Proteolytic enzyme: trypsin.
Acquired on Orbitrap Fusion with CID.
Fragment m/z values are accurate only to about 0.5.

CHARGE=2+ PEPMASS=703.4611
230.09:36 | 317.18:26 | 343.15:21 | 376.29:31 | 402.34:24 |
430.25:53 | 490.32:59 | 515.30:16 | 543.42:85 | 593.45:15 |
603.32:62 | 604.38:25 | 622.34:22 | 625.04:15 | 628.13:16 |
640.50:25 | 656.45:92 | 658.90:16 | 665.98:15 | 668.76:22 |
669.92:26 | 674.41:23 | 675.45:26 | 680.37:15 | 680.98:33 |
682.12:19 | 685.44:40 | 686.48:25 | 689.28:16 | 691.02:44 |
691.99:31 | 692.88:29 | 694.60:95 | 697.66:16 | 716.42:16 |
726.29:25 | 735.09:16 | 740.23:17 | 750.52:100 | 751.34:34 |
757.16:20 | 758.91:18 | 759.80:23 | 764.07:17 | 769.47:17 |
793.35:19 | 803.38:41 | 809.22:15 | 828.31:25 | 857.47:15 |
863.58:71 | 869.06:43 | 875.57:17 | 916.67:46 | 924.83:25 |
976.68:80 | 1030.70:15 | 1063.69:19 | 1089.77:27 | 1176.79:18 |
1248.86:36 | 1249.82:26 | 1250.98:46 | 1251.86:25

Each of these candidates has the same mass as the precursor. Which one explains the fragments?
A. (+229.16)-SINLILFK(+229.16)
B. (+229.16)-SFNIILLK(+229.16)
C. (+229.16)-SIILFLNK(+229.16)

C, that is, (+229.16)-SIILFLNK(+229.16). Matched b and y ions stand at 6 for A, 6 for B and 14 for C.

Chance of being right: 95%
Labelled peaks: y1 376.29 | y2 490.32 | y3 603.32 | y4 750.52 | y5 863.58 | y6 976.68 | y7 1089.77 | b1 317.18 | b2 430.25 | b3 543.42 | b4 656.45 | b6 916.67 | b7 1030.70 | a2 402.34 | a3 515.30 | parent-H2O 2+ 694.60 | y3 13C 604.38 | y4 13C 751.34